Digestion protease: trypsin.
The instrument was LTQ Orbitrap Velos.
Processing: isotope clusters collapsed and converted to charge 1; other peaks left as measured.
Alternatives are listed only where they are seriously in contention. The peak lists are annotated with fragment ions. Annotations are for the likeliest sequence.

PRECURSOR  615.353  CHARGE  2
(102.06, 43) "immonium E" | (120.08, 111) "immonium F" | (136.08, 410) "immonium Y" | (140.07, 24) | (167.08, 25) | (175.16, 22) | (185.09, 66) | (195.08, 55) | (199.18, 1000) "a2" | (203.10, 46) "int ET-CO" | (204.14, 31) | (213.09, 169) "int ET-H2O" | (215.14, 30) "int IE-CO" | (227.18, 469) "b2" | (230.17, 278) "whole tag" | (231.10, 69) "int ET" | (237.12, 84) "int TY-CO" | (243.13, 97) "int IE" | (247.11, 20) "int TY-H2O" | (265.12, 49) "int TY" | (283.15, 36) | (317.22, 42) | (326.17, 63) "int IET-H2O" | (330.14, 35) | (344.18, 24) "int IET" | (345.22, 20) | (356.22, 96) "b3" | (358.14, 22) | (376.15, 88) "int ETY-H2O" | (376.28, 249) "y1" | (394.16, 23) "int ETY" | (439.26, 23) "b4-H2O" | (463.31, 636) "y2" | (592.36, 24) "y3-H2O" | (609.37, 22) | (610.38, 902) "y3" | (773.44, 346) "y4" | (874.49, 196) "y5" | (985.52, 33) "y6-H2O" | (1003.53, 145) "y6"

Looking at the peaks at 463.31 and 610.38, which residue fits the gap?
The gap equals 147.07 and corresponds to phenylalanine (F), which has a residue mass of 147.07.

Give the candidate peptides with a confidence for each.
1) LIETYFSK(tmt) (almost certain)